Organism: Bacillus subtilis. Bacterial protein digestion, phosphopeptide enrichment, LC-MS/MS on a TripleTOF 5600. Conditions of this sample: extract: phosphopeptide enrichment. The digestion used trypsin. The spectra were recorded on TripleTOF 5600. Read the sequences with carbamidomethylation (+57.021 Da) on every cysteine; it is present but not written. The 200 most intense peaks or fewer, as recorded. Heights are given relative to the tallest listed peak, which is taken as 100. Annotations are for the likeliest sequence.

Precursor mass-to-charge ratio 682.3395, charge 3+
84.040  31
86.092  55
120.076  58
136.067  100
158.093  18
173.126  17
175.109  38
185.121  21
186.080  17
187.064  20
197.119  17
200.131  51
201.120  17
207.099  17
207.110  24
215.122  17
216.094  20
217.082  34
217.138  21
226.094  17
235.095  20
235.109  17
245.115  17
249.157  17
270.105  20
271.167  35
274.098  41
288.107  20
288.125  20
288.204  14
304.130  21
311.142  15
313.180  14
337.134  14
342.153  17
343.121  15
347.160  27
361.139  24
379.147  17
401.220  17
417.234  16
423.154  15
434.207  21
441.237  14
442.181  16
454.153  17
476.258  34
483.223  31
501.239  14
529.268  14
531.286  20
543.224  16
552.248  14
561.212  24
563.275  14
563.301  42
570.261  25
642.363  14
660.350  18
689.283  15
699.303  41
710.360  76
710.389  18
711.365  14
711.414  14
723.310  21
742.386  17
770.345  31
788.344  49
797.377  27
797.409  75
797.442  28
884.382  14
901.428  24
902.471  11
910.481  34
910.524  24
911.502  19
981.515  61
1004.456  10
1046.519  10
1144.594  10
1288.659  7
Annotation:
- 288.204: y2
- 476.258: y4
- 563.301: y5
- 710.360: y6
- 797.409: y7
- 910.481: y8
- 981.515: y9
- 1144.594: y10
- 501.239: b5
- 788.344: b8
- 901.428: b9
- 158.093: y1-NH3
- 483.223: b5-H2O
- 570.261: b6-H2O
- 699.303: b7-H2O
- 770.345: b8-H2O
- 884.382: b9-NH3
- 361.139: int. SGES
- 711.365: y6 iso1
Suggested sequence: QVSGESEALYALSFSGMIR [very strong]
Modified residues: none; Precursor error: +1.5 ppm; Share of listed intensity explained: 31%; Taxon: Bacillus subtilis; Order not fixed by the main ion series: Q1-E5, S6-A8, G16-M17, I18-R19